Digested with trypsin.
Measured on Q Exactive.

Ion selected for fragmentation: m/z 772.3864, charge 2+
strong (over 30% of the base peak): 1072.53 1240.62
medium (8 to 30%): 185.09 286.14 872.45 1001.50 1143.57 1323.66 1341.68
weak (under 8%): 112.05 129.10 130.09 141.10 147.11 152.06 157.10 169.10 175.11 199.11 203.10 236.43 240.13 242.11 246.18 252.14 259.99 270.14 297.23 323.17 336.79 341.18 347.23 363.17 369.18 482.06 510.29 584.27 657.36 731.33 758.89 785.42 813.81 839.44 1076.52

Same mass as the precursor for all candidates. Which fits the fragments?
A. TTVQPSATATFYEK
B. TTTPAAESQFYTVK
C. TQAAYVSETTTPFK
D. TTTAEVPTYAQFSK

It's B: TTTPAAESQFYTVK.

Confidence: 99%
Assigned peaks:
mz,ion
129.10,y1-H2O
130.09,y1-NH3
141.10,int. PA-CO
147.11,y1
169.10,int. PA
175.11,a2
185.09,b2-H2O
199.11,int. TP
203.10,b2
240.13,int. PAA
246.18,y2
252.14,int. TPA-H2O
270.14,int. TPA
286.14,b3-H2O
341.18,int. TPAA
347.23,y3
363.17,int. SQF
369.18,int. PAAE
510.29,y4
584.27,int. PAAESQ
657.36,y5
785.42,y6
872.45,y7
1001.50,y8
1072.53,y9
1143.57,y10
1240.62,y11
1323.66,y12-H2O
1341.68,y12